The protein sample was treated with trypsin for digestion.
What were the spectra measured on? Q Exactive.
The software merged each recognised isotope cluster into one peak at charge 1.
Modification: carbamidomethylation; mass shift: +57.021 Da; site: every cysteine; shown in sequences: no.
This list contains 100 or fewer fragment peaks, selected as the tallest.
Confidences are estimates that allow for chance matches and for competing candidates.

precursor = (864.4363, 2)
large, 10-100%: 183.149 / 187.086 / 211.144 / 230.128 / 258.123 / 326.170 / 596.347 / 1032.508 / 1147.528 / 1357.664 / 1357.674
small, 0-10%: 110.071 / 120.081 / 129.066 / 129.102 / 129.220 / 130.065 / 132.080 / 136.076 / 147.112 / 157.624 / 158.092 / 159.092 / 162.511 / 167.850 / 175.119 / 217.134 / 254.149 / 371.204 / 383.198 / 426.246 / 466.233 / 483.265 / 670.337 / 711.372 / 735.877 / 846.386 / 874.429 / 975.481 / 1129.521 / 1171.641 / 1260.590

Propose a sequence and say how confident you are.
{"AWIPIDGTYDLGPGPR": "fairly confident, 90%"}

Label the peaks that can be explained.
175.119 -> y1, 426.246 -> y4, 483.265 -> y5, 596.347 -> y6, 711.372 -> y7, 874.429 -> y8, 975.481 -> y9, 1032.508 -> y10, 1147.528 -> y11, 1357.674 -> y13, 735.877 -> y14^2, 258.123 -> b2, 371.204 -> b3, 158.092 -> y1-NH3, 466.233 -> y5-NH3, 1129.521 -> y11-H2O, 670.337 -> y13-H2O^2, 230.128 -> a2, 183.149 -> internal IP-CO, 211.144 -> internal IP, 326.170 -> internal PID, 136.076 -> imm Y, 159.092 -> imm W

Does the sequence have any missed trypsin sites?
Zero missed sites.

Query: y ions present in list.
y1, y4, y5, y6, y7, y8, y9, y10, y11, y13 and y14.

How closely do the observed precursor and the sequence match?
A theoretical m/z of 864.4412 puts the error at -5.7 ppm.